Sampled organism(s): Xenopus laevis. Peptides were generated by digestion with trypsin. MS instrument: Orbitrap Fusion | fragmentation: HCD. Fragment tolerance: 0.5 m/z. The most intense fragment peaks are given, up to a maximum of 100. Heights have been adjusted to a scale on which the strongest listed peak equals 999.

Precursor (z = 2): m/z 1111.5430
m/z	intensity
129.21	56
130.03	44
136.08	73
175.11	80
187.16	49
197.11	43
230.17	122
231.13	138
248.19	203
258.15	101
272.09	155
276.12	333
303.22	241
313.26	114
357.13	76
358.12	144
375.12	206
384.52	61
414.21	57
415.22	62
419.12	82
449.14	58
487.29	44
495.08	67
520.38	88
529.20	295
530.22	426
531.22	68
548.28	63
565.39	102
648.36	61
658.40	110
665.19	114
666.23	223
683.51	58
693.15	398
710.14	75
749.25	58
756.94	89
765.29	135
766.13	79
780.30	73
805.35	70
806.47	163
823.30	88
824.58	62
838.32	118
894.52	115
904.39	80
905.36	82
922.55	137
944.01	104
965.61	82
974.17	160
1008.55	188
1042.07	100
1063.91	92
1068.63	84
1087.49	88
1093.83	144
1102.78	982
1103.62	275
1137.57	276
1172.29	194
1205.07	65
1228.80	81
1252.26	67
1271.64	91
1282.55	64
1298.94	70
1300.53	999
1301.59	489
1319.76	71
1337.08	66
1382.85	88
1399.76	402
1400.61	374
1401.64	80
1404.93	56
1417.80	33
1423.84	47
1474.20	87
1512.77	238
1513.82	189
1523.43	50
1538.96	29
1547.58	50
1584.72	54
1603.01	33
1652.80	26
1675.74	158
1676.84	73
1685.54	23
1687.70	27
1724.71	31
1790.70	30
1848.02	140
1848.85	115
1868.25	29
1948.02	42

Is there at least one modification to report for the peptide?
No.

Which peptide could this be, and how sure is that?
QFVGDYLVYENEVTFDRK
Est. probability: 0.99

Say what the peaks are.
mz,ion
303.22,y2
565.39,y4
666.23,y5
765.29,y6
894.52,y7
1008.55,y8
1137.57,y9
1300.53,y10
1399.76,y11
1512.77,y12
756.94,y12++
1675.74,y13
838.32,y13++
1790.70,y14
1848.02,y15
974.17,y16++
276.12,b2
375.12,b3
710.14,b6
823.30,b7
922.55,b8
129.21,y1-H2O
548.28,y4-NH3
648.36,y5-H2O
1282.55,y10-H2O
258.15,b2-H2O
357.13,b3-H2O
358.12,b3-NH3
414.21,b4-H2O
415.22,b4-NH3
529.20,b5-H2O
530.22,b5-NH3
693.15,b6-NH3
805.35,b7-H2O
806.47,b7-NH3
904.39,b8-H2O
905.36,b8-NH3
1068.63,b9-NH3
248.19,a2
1102.78,parent-H2O++
136.08,imm(Y)
531.22,b5-NH3 13C
766.13,y6 13C
1301.59,y10 13C
1400.61,y11 13C
1513.82,y12 13C
1676.84,y13 13C
1848.85,y15 13C

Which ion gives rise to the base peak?
What appears at m/z 1300.53 is y10, namely the last 10 residues (YENEVTFDRK), charge 1+.

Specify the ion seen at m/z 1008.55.
That's y8 at m/z 1008.55, in other words the last 8 residues (NEVTFDRK), charge 1+.